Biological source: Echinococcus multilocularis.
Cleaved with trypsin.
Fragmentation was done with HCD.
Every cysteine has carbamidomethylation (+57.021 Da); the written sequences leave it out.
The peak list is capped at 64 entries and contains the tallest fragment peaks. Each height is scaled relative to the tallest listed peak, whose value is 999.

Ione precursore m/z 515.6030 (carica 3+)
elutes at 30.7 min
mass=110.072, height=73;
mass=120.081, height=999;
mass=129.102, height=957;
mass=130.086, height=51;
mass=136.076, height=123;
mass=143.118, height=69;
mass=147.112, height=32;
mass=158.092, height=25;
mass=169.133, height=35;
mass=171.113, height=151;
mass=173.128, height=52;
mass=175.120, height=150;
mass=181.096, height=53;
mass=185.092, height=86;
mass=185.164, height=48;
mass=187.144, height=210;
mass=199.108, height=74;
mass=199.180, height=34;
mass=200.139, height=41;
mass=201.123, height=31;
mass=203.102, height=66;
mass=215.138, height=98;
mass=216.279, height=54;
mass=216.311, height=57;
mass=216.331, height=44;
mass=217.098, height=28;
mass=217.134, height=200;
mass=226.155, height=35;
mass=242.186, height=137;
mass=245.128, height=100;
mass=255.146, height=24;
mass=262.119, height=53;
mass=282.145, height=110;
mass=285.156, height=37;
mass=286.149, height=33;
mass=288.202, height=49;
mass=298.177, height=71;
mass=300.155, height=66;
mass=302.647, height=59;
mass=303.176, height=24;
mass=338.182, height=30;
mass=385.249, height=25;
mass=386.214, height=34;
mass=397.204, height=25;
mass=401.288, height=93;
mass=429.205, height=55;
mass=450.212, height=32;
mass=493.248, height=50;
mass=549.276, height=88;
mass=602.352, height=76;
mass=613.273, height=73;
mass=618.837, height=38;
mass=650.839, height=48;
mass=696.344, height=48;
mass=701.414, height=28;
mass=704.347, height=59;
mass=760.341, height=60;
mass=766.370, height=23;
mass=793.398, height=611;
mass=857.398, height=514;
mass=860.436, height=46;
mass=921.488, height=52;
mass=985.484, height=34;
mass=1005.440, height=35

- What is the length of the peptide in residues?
  12 residues in total.

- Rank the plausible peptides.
  FPTTLKPFYM[Oxidation]QR (very high)

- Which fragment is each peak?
  175.120: y1; 303.176: y2; 450.212: y3; 613.273: y4; 760.341: y5; 857.398: y6; 429.205: y6²⁺; 985.484: y7; 493.248: y7²⁺; 650.839: y10²⁺; 245.128: b2; 158.092: y1-NH3; 286.149: y2-NH3; 386.214: y3-CH4SO; 217.098: y3-NH3²⁺; 549.276: y4-CH4SO; 696.344: y5-CH4SO; 793.398: y6-CH4SO; 397.204: y6-CH4SO²⁺; 921.488: y7-CH4SO; 618.837: y10-CH4SO²⁺; 217.134: a2; 282.145: int. PTT-H2O; 300.155: int. PTT; 120.081: F immonium; 136.076: Y immonium

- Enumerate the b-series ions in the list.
  b2.

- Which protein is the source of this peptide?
  Asparagine--tRNA ligase, cytoplasmic (EmuJ_000348300, A0A068Y2U0), residues 451 to 462 (not unique: other genes encoding it, 2).